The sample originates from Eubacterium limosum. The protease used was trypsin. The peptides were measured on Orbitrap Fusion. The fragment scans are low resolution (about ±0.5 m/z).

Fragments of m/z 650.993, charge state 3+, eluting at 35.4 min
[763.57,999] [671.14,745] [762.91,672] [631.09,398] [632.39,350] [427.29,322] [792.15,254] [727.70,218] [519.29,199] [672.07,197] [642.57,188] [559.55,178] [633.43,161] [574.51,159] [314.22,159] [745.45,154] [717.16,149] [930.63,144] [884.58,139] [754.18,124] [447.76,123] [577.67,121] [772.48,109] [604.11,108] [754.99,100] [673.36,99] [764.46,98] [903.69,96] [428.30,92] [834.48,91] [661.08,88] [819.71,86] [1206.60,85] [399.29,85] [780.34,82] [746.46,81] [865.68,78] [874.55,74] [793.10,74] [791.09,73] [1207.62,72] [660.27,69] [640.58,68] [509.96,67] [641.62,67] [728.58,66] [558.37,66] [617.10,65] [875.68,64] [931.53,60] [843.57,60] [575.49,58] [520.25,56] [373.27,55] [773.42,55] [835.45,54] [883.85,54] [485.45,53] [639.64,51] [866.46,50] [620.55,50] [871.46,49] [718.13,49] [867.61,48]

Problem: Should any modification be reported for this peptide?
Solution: Nope.

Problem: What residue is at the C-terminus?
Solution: Lysine [K].

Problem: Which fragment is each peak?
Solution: 314.22 is b_3, 373.27 is y_7^2, 399.29 is a_4, 427.29 is b_4, 428.30 is b_4 iso1, 519.29 is y_5, 520.25 is y_5 iso1, 559.55 is y_10^2, 604.11 is b_10^2, 632.39 is y_6, 633.43 is y_6 iso1, 717.16 is b_12^2, 745.45 is y_7, 746.46 is y_7 iso1, 762.91 is y_13^2, 819.71 is y_14^2, 834.48 is b_7, 835.45 is b_7 iso1, 874.55 is y_8, 1206.60 is b_10, 1207.62 is b_10 iso1

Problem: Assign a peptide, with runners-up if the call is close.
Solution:
#1 ALEIPFYDQELIDEGAK (almost certain, 99%)

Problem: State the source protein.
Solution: Cytidylate kinase (B2M23_20155, A0AAC9W5E0), residues 27 to 43; number of other genes with the same peptide: 1.

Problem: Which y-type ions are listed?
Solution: y5, y6, y7, y8, y10, y13 and y14.

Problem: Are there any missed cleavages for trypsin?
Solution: There are none.